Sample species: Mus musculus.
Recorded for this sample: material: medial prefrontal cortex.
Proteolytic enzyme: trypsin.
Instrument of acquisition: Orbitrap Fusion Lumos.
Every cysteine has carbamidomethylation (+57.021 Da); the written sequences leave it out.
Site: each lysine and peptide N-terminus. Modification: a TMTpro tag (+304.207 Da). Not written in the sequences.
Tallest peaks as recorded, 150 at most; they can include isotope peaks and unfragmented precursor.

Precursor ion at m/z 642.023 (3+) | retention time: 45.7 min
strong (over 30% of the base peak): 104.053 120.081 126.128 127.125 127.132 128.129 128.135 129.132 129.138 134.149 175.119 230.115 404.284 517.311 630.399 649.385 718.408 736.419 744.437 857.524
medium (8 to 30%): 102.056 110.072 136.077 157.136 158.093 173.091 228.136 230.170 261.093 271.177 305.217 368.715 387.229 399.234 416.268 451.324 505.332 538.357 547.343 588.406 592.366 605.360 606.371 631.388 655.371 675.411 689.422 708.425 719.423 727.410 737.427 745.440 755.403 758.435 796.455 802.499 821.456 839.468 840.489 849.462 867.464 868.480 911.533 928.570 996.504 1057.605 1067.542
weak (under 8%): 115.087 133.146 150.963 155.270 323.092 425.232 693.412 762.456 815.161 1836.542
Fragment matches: 175.119 = y1 | 416.268 = y3 | 517.311 = y4 | 630.399 = y5 | 744.437 = y6 | 857.524 = y7 | 928.570 = y8 | 1057.605 = y9 | 404.284 = b1 | 505.332 = b2 | 592.366 = b3 | 649.385 = b4 | 736.419 = b5 | 867.464 = b6 | 996.504 = b7 | 1067.542 = b8 | 158.093 = y1-NH3 | 271.177 = y2-NH3 | 399.234 = y3-NH3 | 727.410 = y6-NH3 | 911.533 = y8-NH3 | 718.408 = b5-H2O | 708.425 = a5 | 839.468 = a6 | 228.136 = internal LN | 230.115 = internal TQ | 261.093 = internal ME | 102.056 = imm(E) | 104.053 = imm(M) | 305.217 = tag ion | 126.128 = reporter | 127.125 = reporter | 127.132 = reporter | 128.129 = reporter | 128.135 = reporter | 129.132 = reporter | 129.138 = reporter | 133.146 = reporter | 134.149 = reporter | 737.427 = b5 isotope | 745.440 = y6 isotope
Sequence: VTSGSMEALNLTQLR
Conf.: 99%
PTMs: only the fixed ones
Organism: Mus musculus